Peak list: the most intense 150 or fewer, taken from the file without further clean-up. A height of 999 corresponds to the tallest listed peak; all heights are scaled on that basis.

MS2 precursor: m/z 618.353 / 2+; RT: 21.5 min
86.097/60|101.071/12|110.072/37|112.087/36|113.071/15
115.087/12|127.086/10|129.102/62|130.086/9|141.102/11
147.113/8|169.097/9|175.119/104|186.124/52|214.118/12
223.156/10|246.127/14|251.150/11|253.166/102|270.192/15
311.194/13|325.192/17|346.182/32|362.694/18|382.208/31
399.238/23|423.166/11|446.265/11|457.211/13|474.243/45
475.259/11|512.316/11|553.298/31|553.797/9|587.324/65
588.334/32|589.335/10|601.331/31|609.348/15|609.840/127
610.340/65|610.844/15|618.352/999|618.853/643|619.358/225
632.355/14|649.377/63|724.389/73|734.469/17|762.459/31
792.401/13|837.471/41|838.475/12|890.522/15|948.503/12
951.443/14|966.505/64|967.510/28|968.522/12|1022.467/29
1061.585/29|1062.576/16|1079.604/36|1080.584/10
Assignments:
86.10	imm. L/I
101.07	imm. Q
110.07	imm. H
112.09	imm. R-NH3
175.12	y1
223.16	internal-LH-CO
251.15	internal-LH
253.17	b2-NH3
270.19	b2
325.19	b5²⁺
346.18	y3
362.69	y6²⁺
382.21	b3-NH3
399.24	b3
457.21	y4-NH3
474.24	y4
512.32	b4
553.30	y9-NH3²⁺
553.80	y9-NH3²⁺ 13C
587.32	y5
609.35	prec-H2O²⁺
609.84	prec-NH3²⁺
610.34	prec-NH3²⁺ 13C
610.84	prec-NH3²⁺ 13C2
618.35	prec²⁺
618.85	prec²⁺ 13C
619.36	prec²⁺ 13C2
632.36	b5-NH3
649.38	b5
724.39	y6
734.47	a6
762.46	b6
837.47	y7
838.48	y7 13C
890.52	b7
948.50	y8-H2O
966.51	y8
967.51	y8 13C
968.52	y8 13C2
1061.59	b9
Best hit: LRELHIQGNR (0.99)
PTMs: none; Matched intensity: 88%; Bond coverage: 7 of 9; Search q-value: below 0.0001; Stretches of unproven order: L1-R2, G8-N9

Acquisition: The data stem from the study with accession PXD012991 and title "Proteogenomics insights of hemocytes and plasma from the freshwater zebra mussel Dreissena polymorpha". Derived from Dreissena polymorpha. The proteins had been digested by trypsin. Mass spectrometer used: Q Exactive.